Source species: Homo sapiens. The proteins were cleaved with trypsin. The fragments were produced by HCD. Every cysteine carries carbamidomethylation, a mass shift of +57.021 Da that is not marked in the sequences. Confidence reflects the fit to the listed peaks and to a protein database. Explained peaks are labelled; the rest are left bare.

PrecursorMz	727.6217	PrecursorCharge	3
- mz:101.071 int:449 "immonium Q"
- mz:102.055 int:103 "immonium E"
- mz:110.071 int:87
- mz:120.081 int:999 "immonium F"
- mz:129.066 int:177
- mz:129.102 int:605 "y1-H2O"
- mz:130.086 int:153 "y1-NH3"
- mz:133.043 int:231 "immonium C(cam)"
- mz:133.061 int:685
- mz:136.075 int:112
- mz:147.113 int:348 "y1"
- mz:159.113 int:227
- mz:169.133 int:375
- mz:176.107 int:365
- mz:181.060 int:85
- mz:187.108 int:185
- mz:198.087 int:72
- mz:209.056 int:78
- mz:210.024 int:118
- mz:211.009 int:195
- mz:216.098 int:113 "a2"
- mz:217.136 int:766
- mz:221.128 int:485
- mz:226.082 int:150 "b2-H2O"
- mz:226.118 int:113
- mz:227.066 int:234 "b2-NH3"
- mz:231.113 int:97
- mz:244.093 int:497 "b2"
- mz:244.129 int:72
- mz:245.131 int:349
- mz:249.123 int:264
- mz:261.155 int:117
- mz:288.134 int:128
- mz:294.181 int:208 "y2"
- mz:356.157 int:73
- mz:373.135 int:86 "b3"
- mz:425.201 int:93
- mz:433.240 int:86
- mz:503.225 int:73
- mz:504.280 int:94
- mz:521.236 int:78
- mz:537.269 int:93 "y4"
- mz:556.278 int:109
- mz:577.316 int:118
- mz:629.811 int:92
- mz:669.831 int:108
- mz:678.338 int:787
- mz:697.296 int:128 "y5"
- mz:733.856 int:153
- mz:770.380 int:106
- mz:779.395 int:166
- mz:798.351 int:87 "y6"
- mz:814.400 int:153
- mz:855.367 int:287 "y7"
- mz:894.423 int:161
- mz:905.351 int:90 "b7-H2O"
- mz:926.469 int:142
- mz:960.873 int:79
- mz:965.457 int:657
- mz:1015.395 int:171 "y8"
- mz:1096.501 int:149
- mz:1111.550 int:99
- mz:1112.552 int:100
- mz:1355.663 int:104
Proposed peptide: DQECDKFNQCGTCNEFK with an M+1 precursor, probability 90%
Mods: only the fixed ones; Backbone bonds with an ion: 9 of 16; Protein: Cathepsin Z (CTSZ, Q9UBR2); Protein positions: 161-177; Organism: Homo sapiens; Precursor neutral mass: 2179.843 Da (M+1 peak); Order not fixed by the main ion series: D1-Q2, C4-Q9, N14-E15